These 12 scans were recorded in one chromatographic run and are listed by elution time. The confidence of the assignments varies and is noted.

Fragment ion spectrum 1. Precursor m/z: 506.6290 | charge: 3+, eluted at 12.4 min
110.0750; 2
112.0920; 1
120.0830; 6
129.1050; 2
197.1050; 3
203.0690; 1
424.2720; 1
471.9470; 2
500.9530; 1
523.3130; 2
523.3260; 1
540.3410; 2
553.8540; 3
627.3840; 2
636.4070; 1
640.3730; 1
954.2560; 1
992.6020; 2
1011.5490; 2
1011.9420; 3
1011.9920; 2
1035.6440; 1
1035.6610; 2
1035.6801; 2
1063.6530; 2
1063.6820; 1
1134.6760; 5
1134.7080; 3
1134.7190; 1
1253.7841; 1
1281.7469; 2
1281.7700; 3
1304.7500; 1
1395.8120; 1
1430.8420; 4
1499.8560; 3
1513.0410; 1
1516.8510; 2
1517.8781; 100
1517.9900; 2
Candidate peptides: {"GRIGRLVTRAAFNS": "weak, 60%"}
Fragment annotation:
ion	m/z
imm(F)	120.0830
b2-NH3	197.1050
y2-NH3	203.0690
precursor-NH3 3+	500.9530
b5-NH3	523.3130
b5	540.3410
b6-NH3	636.4070
b9-NH3	992.6020
b10-NH3	1063.6530
y10	1134.6760
b12-NH3	1281.7469
y12	1304.7500
b13-NH3	1395.8120
precursor	1517.8781

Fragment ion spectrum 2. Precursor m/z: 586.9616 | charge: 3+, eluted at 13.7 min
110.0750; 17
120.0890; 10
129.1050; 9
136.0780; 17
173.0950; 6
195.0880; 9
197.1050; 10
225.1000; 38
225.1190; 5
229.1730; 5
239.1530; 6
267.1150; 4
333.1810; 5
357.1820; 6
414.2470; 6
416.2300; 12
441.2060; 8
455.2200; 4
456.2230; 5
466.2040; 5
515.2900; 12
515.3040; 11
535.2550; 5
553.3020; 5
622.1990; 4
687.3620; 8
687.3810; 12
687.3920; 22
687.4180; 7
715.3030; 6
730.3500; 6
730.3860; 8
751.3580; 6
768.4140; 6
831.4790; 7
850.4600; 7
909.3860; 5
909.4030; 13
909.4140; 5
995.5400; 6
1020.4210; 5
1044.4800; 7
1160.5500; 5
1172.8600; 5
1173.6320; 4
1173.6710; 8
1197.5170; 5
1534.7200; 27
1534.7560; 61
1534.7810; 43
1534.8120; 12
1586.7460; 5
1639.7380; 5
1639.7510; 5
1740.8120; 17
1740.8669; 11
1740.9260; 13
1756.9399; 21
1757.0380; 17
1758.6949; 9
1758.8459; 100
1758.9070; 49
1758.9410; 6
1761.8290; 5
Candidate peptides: {"SHSMRYFFTSVSRPG": "strong, 90%"}
PTMs: none; Share of listed intensity explained: 39%
Fragment annotation:
ion	m/z
imm(H)	110.0750
imm(Y)	136.0780
y2	173.0950
a2	197.1050
b2	225.1000
y4	416.2300
b7 2+	455.2200
y5	515.2900
y8	850.4600
b7	909.4030
y10	1160.5500
y13	1534.7560
b13	1586.7460
precursor	1758.8459

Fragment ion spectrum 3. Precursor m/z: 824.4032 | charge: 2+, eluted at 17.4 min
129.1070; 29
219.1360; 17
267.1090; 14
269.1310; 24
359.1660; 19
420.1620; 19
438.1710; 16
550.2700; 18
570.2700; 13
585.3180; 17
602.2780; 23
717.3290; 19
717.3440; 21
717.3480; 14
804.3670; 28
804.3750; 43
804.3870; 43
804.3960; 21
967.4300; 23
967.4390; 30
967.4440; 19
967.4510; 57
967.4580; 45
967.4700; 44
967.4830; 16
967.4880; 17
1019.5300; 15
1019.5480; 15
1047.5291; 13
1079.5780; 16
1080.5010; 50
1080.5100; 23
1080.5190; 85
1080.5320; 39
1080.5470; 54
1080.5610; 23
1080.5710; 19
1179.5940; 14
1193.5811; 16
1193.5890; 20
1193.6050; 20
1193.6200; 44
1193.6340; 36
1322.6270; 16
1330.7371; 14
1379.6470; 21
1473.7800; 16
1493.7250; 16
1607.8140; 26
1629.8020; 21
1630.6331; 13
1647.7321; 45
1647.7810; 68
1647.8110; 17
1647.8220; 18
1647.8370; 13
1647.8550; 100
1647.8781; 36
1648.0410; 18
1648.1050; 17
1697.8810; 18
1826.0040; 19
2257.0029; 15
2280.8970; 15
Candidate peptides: {"GPNGEIIYSFGSHNR": "very strong, 99%"}
PTMs: none; Share of listed intensity explained: 23%
Fragment annotation:
ion	m/z
b3	269.1310
b5-NH3	438.1710
b6-H2O	550.2700
y5	570.2700
y6	717.3440
y7	804.3750
y8	967.4390
y9	1080.5190
y10	1193.6050
y11	1322.6270
y12	1379.6470
y13	1493.7250
precursor	1647.7810

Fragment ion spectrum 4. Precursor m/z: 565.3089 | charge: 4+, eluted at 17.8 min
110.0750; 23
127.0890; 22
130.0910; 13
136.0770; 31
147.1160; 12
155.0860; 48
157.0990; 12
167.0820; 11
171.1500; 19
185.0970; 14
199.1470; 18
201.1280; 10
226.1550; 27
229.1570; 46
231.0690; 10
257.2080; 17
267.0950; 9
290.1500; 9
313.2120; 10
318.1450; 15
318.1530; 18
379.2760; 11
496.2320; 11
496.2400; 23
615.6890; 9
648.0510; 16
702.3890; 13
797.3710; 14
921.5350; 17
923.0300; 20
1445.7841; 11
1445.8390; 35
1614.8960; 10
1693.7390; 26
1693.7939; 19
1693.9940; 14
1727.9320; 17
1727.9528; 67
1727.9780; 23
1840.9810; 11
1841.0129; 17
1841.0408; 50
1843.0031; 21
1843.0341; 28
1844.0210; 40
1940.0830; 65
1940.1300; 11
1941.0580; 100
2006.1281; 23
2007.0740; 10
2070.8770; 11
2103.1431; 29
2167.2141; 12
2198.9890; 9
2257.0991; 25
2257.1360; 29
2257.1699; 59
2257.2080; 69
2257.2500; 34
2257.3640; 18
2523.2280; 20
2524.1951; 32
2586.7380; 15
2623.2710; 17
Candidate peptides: {"GPYPPSVDWRKKGNFVSPVK": "strong, 90%"}
PTMs: none; Share of listed intensity explained: 26%
Fragment annotation:
ion	m/z
a2	127.0890
y1-NH3	130.0910
imm(Y)	136.0770
y1	147.1160
b2	155.0860
y2-NH3	229.1570
a3	290.1500
b3	318.1450
internal-PPSVD	496.2400
y12	1445.8390
y16	1844.0210
y17	1941.0580

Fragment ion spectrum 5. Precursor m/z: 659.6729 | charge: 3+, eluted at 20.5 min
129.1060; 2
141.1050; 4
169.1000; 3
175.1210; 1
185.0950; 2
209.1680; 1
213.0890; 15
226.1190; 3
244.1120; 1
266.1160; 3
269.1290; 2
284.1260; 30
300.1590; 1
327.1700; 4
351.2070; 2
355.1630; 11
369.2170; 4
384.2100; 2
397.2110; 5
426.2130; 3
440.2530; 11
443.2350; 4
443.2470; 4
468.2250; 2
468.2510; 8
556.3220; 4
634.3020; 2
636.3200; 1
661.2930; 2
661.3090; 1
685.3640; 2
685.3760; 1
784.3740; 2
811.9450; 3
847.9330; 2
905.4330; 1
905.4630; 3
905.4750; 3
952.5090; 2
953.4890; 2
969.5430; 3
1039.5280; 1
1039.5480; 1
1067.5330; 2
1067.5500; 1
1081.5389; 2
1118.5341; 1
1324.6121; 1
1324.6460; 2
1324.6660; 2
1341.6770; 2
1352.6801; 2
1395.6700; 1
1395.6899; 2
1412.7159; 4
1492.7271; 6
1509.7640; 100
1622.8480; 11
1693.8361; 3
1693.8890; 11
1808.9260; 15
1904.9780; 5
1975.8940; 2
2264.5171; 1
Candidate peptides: {"APDALPAGWEQRELPNGR": "very strong, 99%"}
PTMs: none; Share of listed intensity explained: 83%
Fragment annotation:
ion	m/z
a2	141.1050
b2	169.1000
y1	175.1210
internal-PD-CO	185.0950
internal-PD	213.0890
internal-PAG	226.1190
internal-GW	244.1120
b3-H2O	266.1160
internal-PNG	269.1290
b3	284.1260
internal-DAL	300.1590
a4	327.1700
b4	355.1630
internal-PDAL	397.2110
y4-NH3	426.2130
a5	440.2530
y4	443.2350
b5	468.2510
y5	556.3220
y10-NH3 2+	634.3020
y6	685.3640
y14 2+	811.9450
y8-NH3	952.5090
y17 2+	953.4890
y8	969.5430
y9-NH3	1081.5389
b11-H2O	1118.5341
y11-NH3	1324.6460
y11	1341.6770
y12-NH3	1395.6700
y12	1412.7159
y13-NH3	1492.7271
y13	1509.7640
y14	1622.8480
y15	1693.8890
y16	1808.9260

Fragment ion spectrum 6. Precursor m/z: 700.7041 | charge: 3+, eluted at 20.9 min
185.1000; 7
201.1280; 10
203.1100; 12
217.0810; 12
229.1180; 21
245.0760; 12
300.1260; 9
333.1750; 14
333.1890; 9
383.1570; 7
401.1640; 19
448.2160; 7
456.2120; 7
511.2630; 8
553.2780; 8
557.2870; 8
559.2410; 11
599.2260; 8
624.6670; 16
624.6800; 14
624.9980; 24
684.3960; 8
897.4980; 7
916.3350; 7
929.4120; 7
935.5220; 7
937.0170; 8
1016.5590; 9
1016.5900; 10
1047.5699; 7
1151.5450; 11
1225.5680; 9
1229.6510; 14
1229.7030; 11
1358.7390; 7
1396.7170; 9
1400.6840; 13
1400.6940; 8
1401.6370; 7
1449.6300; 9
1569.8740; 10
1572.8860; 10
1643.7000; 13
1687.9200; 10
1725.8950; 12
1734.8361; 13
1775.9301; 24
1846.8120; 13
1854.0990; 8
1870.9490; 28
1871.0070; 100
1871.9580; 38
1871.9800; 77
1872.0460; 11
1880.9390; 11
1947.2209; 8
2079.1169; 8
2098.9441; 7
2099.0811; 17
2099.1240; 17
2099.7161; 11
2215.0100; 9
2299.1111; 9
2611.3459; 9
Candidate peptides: {"VEPSDTIENVKAKIQDKEG": "strong, 90%"}
PTMs: none; Share of listed intensity explained: 29%
Fragment annotation:
ion	m/z
a2	201.1280
b2	229.1180
internal-PSD	300.1260
y3	333.1750
internal-PSDT	401.1640
y4	448.2160
y5-NH3	559.2410
y17 3+	624.6670
y17 3+ isotope	624.9980
y9	1016.5590
y11	1229.7030
y12	1358.7390
y14	1572.8860
y15	1687.9200
y17	1871.9800

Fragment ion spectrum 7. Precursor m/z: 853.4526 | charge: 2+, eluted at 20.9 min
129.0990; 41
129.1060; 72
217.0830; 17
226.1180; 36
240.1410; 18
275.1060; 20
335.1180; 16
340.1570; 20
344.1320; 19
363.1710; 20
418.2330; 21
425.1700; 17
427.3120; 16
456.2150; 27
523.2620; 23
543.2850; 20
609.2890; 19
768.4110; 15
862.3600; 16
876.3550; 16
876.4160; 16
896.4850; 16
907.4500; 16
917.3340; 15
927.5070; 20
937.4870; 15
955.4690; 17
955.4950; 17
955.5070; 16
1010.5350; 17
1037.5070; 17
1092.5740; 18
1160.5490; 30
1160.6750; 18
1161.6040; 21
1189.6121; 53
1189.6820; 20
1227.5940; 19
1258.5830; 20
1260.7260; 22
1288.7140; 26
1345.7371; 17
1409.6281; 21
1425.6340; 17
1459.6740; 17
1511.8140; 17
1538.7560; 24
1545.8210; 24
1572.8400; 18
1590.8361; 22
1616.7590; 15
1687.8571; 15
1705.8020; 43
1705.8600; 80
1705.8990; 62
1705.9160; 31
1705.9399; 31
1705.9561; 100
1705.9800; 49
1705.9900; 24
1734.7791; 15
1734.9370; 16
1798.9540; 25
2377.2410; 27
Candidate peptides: {"[Gln->pyro-Glu]-QPATFLARSPHVGVKD": "strong, 90%"}
PTMs: cyclisation to pyroglutamate on the N-terminus; Share of listed intensity explained: 17%
Fragment annotation:
ion	m/z
b4-H2O	363.1710
y4	418.2330
a9	927.5070
b9-H2O	937.4870
b9	955.4950
y11-H2O	1160.6750
y11-NH3	1161.6040
b11	1189.6121
b12	1288.7140
b13	1345.7371
b15	1572.8400
precursor	1705.9160

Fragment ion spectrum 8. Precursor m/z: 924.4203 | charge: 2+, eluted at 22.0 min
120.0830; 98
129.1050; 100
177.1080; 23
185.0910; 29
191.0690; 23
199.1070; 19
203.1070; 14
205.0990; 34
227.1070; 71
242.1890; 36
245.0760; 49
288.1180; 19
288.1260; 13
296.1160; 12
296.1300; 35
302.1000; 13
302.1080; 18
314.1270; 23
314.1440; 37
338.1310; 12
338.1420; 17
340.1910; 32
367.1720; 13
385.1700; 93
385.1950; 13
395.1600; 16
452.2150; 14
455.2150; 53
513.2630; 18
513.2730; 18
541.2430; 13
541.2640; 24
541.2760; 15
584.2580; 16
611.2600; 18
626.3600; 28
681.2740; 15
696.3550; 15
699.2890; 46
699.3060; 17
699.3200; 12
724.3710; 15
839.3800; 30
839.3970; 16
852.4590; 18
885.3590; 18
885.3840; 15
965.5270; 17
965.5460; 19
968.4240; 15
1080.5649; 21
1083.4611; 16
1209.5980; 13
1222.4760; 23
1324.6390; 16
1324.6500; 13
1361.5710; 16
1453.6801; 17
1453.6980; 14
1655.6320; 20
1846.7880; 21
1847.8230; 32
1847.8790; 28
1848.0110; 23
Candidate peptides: {"LKPSEAPELDEDEGFGD": "very strong, 99%"}
PTMs: none; Share of listed intensity explained: 40%
Fragment annotation:
ion	m/z
imm(F)	120.0830
y2	191.0690
b2	242.1890
internal-SEA	288.1180
internal-DEG	302.1000
y3	338.1310
internal-PEL	340.1910
internal-PSEA	385.1700
y4	395.1600
internal-PELD	455.2150
internal-PELDE	584.2580
b6	626.3600
internal-PELDED	699.2890
b8	852.4590
b9	965.5270
b10	1080.5649
b11	1209.5980
y11	1222.4760
b12	1324.6390
b13	1453.6801
precursor	1847.8230

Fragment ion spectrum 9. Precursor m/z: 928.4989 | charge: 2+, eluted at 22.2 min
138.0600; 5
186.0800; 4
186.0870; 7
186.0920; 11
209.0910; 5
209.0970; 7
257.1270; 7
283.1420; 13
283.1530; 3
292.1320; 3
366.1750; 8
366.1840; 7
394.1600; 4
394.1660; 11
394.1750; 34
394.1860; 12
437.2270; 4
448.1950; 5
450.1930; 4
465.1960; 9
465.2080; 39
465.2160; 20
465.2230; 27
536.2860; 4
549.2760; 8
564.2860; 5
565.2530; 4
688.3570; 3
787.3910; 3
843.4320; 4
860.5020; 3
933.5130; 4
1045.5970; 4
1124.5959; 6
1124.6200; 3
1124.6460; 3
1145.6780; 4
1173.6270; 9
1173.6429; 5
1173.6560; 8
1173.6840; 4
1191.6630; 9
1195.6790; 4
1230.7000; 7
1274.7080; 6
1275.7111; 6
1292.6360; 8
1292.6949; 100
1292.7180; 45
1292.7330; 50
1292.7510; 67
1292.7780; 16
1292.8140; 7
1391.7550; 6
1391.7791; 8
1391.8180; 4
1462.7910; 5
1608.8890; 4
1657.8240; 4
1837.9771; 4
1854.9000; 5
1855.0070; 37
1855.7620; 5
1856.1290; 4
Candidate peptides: {"[Gln->pyro-Glu]-QPGQAVPAGSHVRLNLQT": "strong, 90%"}
PTMs: cyclisation to pyroglutamate on the N-terminus; Share of listed intensity explained: 28%
Fragment annotation:
ion	m/z
b2	209.0910
internal-GQA	257.1270
internal-PGQ	283.1420
a4	366.1750
b4	394.1750
b5-NH3	448.1950
b5	465.2080
a6	536.2860
internal-PAGSHV	549.2760
b6	564.2860
y10	1124.6200
y11	1195.6790
y12-H2O	1274.7080
y12-NH3	1275.7111
y12	1292.7180
y13	1391.7791
y14	1462.7910
b16	1608.8890

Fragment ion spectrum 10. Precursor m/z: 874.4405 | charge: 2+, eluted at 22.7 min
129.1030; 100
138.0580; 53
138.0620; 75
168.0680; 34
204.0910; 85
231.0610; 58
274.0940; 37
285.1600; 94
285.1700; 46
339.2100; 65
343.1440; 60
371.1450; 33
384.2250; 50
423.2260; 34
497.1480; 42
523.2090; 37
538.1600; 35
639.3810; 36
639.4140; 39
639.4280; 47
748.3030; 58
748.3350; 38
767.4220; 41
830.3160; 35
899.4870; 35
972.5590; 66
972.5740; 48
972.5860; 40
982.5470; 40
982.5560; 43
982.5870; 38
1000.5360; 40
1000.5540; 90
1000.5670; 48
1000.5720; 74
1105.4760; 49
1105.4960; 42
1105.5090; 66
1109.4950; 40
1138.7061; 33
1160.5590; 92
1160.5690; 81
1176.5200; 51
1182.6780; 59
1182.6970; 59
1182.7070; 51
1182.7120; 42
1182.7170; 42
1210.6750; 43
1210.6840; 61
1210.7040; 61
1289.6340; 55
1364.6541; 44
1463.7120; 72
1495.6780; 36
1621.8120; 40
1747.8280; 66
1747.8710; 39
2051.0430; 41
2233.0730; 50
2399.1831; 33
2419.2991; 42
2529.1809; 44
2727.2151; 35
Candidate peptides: {"GNLVVRPYTPISSDDD": "strong, 90%"}
PTMs: none; Share of listed intensity explained: 26%
Fragment annotation:
ion	m/z
y2-H2O	231.0610
b3	285.1600
b4	384.2250
y5	538.1600
b6	639.3810
y7	748.3030
b8	899.4870
a9	972.5740
b9-H2O	982.5470
b9	1000.5540
y10	1109.4950
a11	1182.7070
b11	1210.7040
y12	1364.6541
y13	1463.7120
precursor	1747.8710

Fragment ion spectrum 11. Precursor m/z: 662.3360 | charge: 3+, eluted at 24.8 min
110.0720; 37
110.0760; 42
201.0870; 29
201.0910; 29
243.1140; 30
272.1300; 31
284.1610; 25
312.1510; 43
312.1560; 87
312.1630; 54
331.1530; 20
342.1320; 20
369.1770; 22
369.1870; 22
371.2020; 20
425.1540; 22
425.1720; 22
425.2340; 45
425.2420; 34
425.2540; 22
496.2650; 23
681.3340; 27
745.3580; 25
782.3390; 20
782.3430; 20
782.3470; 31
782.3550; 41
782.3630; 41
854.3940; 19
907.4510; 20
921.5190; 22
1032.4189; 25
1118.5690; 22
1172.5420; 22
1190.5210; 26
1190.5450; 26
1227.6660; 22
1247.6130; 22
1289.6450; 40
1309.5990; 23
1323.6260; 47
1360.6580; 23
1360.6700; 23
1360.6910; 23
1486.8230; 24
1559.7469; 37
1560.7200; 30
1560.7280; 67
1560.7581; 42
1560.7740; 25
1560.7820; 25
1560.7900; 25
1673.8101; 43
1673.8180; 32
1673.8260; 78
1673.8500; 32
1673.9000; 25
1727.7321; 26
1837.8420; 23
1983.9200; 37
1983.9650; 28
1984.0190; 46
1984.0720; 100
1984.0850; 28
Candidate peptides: {"DPVLAEAVTGLHPNQEAHS": "strong, 90%"}
PTMs: none; Share of listed intensity explained: 27%
Fragment annotation:
ion	m/z
imm(H)	110.0720
y2	243.1140
a3	284.1610
b3	312.1560
y4-H2O	425.1720
b4	425.2420
b5	496.2650
y14 2+	745.3580
y7	782.3430
y11-H2O	1172.5420
y11	1190.5450
y12	1289.6450
y13	1360.6580
y15	1560.7280
y16	1673.8260

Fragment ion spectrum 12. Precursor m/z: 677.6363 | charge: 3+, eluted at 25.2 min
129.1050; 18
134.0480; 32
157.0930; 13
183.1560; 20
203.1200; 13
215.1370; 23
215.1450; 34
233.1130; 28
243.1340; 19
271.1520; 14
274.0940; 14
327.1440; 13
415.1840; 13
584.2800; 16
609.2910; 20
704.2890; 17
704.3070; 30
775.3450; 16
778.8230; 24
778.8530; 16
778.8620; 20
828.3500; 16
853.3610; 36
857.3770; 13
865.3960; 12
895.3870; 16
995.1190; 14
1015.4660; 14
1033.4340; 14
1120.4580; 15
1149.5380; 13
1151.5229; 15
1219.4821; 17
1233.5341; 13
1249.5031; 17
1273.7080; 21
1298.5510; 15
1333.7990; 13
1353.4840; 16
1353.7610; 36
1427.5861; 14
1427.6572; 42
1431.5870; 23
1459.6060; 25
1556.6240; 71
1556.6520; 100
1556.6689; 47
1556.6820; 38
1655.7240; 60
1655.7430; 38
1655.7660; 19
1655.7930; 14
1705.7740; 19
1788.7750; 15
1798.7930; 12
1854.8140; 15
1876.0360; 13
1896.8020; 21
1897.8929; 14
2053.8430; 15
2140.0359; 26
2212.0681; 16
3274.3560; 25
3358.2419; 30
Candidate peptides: {"EIPPLEGDEDASRMEEVD": "weak, 60%"}
Fragment annotation:
ion	m/z
y1	134.0480
a2	215.1370
y2	233.1130
b2	243.1340
y7	865.3960
y9-H2O	1033.4340
y16	1788.7750
b16	1798.7930
b17	1897.8929

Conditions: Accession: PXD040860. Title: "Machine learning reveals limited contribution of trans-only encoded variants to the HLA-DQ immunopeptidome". The sample under study is from Homo sapiens. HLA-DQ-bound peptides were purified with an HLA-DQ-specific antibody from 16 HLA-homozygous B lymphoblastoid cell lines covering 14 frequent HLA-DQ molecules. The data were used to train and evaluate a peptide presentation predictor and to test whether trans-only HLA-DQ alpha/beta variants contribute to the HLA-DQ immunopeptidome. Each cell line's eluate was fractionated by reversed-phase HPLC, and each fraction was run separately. Conditions of this sample: run type: fraction series; strain: IHW09100; material: HLA-homozygous B lymphoblastoid cells; medium: RPMI with 15% fetal bovine serum and sodium pyruvate; extract: HLA-DQ-bound peptides (SPVL3 antibody affinity eluate); fraction: RP-HPLC fraction 20. Enzyme field: none; sample not digested. Instrument of acquisition: TripleTOF 5600.